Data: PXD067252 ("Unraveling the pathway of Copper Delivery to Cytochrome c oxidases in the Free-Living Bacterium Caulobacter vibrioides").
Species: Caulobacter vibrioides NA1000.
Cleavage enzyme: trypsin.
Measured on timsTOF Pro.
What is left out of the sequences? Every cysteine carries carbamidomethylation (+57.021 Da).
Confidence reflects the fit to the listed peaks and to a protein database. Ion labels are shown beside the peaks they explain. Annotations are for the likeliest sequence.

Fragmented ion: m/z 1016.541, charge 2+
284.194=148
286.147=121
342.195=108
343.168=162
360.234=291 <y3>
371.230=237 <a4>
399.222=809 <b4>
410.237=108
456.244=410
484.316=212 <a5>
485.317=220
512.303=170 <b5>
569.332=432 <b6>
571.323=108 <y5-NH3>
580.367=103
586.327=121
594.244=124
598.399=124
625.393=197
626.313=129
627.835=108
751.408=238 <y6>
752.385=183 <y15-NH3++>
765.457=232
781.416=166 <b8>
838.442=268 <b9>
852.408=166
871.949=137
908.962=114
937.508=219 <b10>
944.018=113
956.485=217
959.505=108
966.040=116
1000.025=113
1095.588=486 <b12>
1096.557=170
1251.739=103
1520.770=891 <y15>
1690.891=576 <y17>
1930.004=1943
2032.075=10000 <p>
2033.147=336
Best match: IIDGLGPDGVSAVSYEVGKR (confident)
Mods: none
Share of listed intensity explained: 72%
Bonds covered: 10 of 19
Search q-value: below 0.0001
Protein match: NADH-quinone oxidoreductase chain L (nuoL, A0A0H3C8S0)
Location: 635-654
Taxon: Caulobacter vibrioides
Neutral mass: 2031.067 Da
Order not shown by the fragments: I1-D3, P7-D8, S11-A12, V13-S14, Y15-V17, G18-R20